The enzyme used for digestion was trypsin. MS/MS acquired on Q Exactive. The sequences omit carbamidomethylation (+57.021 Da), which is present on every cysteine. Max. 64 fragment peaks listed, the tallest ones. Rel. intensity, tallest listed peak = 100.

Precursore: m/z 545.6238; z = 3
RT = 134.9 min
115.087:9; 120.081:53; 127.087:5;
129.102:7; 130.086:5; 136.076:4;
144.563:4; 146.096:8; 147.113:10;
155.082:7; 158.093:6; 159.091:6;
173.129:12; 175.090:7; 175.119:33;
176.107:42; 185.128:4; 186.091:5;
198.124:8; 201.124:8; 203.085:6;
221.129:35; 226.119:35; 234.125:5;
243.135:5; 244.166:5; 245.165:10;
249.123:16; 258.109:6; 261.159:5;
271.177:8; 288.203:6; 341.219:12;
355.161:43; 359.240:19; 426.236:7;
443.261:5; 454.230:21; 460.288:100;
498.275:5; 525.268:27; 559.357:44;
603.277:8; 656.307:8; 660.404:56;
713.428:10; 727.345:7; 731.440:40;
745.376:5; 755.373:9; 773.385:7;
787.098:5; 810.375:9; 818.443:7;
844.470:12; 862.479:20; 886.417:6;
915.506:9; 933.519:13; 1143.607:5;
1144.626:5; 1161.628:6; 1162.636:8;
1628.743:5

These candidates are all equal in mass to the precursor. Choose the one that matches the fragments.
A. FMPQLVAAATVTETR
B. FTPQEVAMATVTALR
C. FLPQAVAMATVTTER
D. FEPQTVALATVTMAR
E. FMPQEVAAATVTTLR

B.

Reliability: 99%
Fragment ions: 175.119 is y_1, 288.203 is y_2, 359.240 is y_3, 460.288 is y_4, 559.357 is y_5, 660.404 is y_6, 731.440 is y_7, 862.479 is y_8, 933.519 is y_9, 1161.628 is y_11, 249.123 is b_2, 603.277 is b_5, 773.385 is b_7, 158.093 is y_1-NH3, 271.177 is y_2-NH3, 443.261 is y_4-NH3, 713.428 is y_7-H2O, 844.470 is y_8-H2O, 915.506 is y_9-H2O, 755.373 is b_7-H2O, 886.417 is b_8-H2O, 221.129 is a_2, 173.129 is int. TV-CO, 175.090 is int. AM-CO, 185.128 is int. AL, 198.124 is int. PQ-CO, 201.124 is int. TV, 203.085 is int. AM, 226.119 is int. PQ, 258.109 is int. QE, 355.161 is int. PQE, 454.230 is int. PQEV, 525.268 is int. PQEVA, 656.307 is int. PQEVAM, 120.081 is Imm-F, 1162.636 is y_11 M+1